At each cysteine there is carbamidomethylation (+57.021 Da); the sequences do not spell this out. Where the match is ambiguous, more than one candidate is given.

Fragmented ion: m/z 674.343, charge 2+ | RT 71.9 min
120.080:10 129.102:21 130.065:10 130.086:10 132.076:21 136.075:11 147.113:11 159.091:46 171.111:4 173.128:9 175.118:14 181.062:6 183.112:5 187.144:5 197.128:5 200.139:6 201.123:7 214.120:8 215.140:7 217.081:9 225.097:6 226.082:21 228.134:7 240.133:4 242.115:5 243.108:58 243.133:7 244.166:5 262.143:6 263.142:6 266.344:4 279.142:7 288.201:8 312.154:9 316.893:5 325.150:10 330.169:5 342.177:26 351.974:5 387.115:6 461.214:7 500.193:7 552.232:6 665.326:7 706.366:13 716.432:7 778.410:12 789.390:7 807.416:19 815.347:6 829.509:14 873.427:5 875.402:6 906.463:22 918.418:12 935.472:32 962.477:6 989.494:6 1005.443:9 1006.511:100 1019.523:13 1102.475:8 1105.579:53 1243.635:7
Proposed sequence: NQVAQTWTMLR
ID confidence: confident
Modifications: none
Formula: C58H94N18O17S
Explained intensity: 52%
Cleavages seen: 7 of 10
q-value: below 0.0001
Protein match: GATOR2 complex protein WDR24 (WDR24, Q96S15)
Residues: 443-453
Taxon: Homo sapiens
Neutral mass: 1346.671 Da
Interpreted peaks:
imm(W): 159.09
internal-VA: 171.11
y1: 175.12
internal-QV-CO: 200.14
b2-H2O: 225.10
b2-NH3: 226.08
internal-QV: 228.13
b2: 243.11
y2: 288.20
b3-NH3: 325.15
b3: 342.18
y5: 706.37
y6: 807.42
y7: 935.47
y8: 1006.51
y9: 1105.58

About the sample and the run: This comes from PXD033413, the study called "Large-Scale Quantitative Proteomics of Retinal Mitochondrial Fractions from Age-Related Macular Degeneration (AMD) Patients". Origin (species): Homo sapiens. The sample: material: retinal pigment epithelium, organelle-enriched fraction; clinical group: early AMD (Minnesota Grading System stage 2). Proteolysis: trypsin. Instrument = Orbitrap Fusion Lumos.